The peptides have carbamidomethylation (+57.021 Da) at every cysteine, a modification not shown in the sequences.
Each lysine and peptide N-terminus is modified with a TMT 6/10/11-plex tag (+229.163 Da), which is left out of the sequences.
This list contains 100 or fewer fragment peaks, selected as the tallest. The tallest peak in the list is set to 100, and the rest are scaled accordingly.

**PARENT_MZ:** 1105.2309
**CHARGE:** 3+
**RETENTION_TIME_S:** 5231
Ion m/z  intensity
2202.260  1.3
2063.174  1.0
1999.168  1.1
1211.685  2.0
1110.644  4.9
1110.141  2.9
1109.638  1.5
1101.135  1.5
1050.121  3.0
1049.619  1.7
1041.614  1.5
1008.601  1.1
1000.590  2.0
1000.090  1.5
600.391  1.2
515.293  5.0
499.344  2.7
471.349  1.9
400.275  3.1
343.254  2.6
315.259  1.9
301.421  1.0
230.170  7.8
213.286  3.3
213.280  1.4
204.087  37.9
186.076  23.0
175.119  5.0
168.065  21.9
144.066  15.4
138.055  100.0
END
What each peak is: no ion series assigned
Plausible peptides: unidentified
Precursor neutral mass: 3312.671 Da

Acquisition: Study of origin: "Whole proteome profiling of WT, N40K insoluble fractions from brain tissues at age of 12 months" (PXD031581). This sample is of Mus musculus origin. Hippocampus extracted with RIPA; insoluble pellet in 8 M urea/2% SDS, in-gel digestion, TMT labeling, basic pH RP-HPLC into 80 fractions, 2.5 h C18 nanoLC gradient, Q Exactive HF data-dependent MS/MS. Sample details: run type: fraction series; material: hippocampus; time: 12 months of age; extract: RIPA-insoluble fraction (8 M urea, 2% SDS); tmt mix: wild type and N40K transgenic; fraction: 28. Peptides were produced with trypsin as the protease. These are HCD spectra acquired on Q Exactive HF.